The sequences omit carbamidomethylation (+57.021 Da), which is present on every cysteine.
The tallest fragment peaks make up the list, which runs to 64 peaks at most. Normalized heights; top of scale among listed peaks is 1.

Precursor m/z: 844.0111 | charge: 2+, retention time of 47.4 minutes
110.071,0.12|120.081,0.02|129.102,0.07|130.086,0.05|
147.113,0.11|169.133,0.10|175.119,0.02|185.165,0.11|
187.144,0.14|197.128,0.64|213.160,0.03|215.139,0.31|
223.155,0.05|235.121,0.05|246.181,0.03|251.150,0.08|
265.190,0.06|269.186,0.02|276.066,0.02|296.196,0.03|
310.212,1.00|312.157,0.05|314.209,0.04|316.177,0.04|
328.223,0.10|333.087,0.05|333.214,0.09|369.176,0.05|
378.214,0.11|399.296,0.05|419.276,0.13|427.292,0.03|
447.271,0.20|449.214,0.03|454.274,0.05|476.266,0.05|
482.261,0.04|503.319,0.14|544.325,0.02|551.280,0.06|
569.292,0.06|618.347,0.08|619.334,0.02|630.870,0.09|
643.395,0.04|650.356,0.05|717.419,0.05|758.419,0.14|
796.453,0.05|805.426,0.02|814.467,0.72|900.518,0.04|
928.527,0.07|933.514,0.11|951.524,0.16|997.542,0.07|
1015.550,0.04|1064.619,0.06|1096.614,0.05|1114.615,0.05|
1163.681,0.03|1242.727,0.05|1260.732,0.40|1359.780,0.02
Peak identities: 147.113 [y1], 246.181 [y2], 333.214 [y3], 503.319 [y5], 618.347 [y6], 717.419 [y7], 814.467 [y8], 951.524 [y9], 476.266 [y9++], 1064.619 [y10], 1163.681 [y11], 1260.732 [y12], 630.870 [y12++], 215.139 [b2], 328.223 [b3], 427.292 [b4], 129.102 [y1-H2O], 130.086 [y1-NH3], 796.453 [y8-H2O], 933.514 [y9-H2O], 1242.727 [y12-H2O], 197.128 [b2-H2O], 310.212 [b3-H2O], 187.144 [a2], 399.296 [a4], 185.165 [internal LV-CO], 213.160 [internal LV], 223.155 [internal LH-CO], 235.121 [internal HP], 251.150 [internal LH], 296.196 [internal VPV], 312.157 [internal PVD], 314.209 [internal TLV], 369.176 [internal PVDG], 447.271 [internal PVLH], 449.214 [internal HPVD], 482.261 [internal PVDGL], 544.325 [internal PVLHP], 569.292 [internal PVDGLS], 643.395 [internal PVLHPV], 110.071 [H immonium]
Plausible peptides:
  ITLVPVLHPVDGLSVK | confident
Mods: none | Chemical formula: C79H135N19O21 | Calculated monoisotopic mass: 1686.0080 Da | Mass error: -0.2 ppm | Intensity explained: 81% | Bonds covered: 13 of 15 | Observed mass: 1686.008 Da

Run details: The sample: run type: standard. Spectra were acquired by HCD fragmentation. These are synthetic peptides, not a digest.